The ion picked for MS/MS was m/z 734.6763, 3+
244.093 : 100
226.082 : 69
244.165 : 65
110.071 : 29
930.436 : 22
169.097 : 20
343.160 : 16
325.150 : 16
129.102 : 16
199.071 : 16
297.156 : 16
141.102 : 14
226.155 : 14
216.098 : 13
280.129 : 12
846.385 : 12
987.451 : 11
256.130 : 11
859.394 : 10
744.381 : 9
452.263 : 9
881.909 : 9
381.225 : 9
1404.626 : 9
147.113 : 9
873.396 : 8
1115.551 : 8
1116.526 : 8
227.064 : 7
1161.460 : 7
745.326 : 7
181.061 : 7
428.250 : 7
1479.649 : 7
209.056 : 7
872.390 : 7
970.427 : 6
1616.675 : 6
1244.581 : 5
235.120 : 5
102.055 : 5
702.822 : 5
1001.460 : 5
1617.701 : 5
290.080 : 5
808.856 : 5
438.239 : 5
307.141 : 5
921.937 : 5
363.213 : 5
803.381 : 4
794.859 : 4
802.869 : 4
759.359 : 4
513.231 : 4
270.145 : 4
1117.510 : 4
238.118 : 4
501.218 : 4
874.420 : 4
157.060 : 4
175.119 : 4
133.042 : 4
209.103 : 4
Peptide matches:
1. ENVPASSLC(cam)EKQDYEAHPK, secure, 99%
Mods: carbamidomethylation on C9
Chemical formula: C93H144N26O34S
Precursor error: +0.5 ppm
Matched intensity: 77%
Order not fixed by the main ion series: E1-N2, Y14-E15
Assigned peaks: 147.113 (y1), 244.165 (y2), 381.225 (y3), 452.263 (y4), 744.381 (y6), 859.394 (y7), 987.451 (y8), 1115.551 (y9), 1244.581 (y10), 1404.626 (y11), 702.822 (y11²⁺), 759.359 (y12²⁺), 802.869 (y13²⁺), 846.385 (y14²⁺), 881.909 (y15²⁺), 930.436 (y16²⁺), 244.093 (b2), 343.160 (b3), 129.102 (y1-H2O), 226.155 (y2-H2O), 363.213 (y3-H2O), 970.427 (y8-NH3), 873.396 (y15-NH3²⁺), 226.082 (b2-H2O), 227.064 (b2-NH3), 325.150 (b3-H2O), 102.055 (a1), 216.098 (a2), 141.102 (int PA-CO), 169.097 (int PA), 209.103 (int AH), 235.120 (int HP), 238.118 (int PAS-H2O), 256.130 (int PAS), 290.080 (int C(cam)E), 110.071 (imm(H)), 133.042 (imm(C(cam)))

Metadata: Experimental condition: run type: standard. Fragmentation technique: HCD. These are synthetic peptides, not a digest.